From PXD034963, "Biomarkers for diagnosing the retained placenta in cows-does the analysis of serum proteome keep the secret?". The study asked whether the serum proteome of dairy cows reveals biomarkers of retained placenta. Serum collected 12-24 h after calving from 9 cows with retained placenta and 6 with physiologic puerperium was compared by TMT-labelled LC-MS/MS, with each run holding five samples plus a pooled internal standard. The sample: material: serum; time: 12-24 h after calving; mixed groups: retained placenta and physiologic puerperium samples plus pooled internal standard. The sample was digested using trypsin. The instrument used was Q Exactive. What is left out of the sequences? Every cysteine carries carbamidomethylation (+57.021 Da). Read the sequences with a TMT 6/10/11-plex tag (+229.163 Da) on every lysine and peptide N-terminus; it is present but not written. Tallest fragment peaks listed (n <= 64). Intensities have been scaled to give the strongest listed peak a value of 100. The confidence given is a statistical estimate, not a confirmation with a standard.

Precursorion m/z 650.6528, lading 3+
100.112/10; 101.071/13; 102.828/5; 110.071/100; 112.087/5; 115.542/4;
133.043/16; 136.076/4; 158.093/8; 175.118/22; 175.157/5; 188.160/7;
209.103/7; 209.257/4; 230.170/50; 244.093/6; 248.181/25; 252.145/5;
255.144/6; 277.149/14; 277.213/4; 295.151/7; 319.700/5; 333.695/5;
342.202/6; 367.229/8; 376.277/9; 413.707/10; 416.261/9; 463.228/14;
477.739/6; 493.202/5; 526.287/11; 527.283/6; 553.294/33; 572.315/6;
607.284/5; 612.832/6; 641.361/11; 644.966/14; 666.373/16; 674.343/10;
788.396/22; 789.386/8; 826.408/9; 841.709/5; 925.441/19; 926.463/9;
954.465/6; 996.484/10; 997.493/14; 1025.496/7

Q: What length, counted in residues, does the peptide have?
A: Peptide length = 14 residues.

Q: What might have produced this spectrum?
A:
- HADLCQAHNEELQR, 99%

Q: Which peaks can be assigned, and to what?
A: 175.12 y1 | 416.26 y3 | 674.34 y5 | 788.40 y6 | 925.44 y7 | 463.23 y7 2+ | 996.48 y8 | 367.23 b1 | 553.29 b3 | 277.15 b3 2+ | 666.37 b4 | 333.70 b4 2+ | 826.41 b5 | 413.71 b5 2+ | 954.47 b6 | 477.74 b6 2+ | 1025.50 b7 | 158.09 y1-NH3 | 209.10 internal AH | 244.09 internal NE | 101.07 imm. Q | 110.07 imm. H | 112.09 imm. R-NH3 | 133.04 imm. C(cam) | 230.17 intact tag

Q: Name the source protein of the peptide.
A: Afamin (AFM, G3MYZ3), residues 532 to 545.